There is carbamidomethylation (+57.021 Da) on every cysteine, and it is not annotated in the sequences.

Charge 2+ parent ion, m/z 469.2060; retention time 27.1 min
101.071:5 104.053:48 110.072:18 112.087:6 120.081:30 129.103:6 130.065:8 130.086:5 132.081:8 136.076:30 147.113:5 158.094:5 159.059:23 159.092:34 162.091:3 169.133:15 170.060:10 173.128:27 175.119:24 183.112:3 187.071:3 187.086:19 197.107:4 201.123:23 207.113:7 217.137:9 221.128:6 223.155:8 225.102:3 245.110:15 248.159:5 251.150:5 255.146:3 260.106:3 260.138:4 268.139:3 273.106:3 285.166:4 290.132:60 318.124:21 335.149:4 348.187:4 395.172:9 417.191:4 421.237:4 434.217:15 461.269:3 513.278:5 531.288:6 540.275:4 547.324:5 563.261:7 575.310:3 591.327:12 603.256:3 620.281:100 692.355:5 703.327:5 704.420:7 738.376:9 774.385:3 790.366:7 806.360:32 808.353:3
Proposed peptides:
1) MWGEVCR (confident, 99%)
Formula: C39H60N12O11S2
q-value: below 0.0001
Observed mass: 936.397 Da
Fragment annotation:
m/z 620.281: y5
m/z 290.132: a2
m/z 104.053: M immonium
m/z 159.092: W immonium
m/z 806.360: y6
m/z 175.119: y1
m/z 318.124: b2
m/z 434.217: y3
m/z 395.172: y6-NH3²⁺
m/z 563.261: y4
m/z 112.087: R-NH3 immonium
m/z 158.094: y1-NH3
m/z 335.149: y2
m/z 417.191: y3-NH3
m/z 603.256: b5
m/z 187.071: GE internal
m/z 260.106: VC internal
Likely co-fragmented peptide: SLYNLGGSK/2 at m/z 469.75, with y1 147.113, b2 201.123, y4 348.187, y5 461.269, y6 575.310, y7 738.376

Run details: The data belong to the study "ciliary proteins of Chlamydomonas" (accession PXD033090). organism=Chlamydomonas reinhardtii. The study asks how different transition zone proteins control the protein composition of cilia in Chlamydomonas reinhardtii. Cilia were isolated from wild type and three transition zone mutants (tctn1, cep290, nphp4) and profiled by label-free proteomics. Proteins were cut into peptides with trypsin. Precursors were fragmented using HCD; instrument: Q Exactive HF.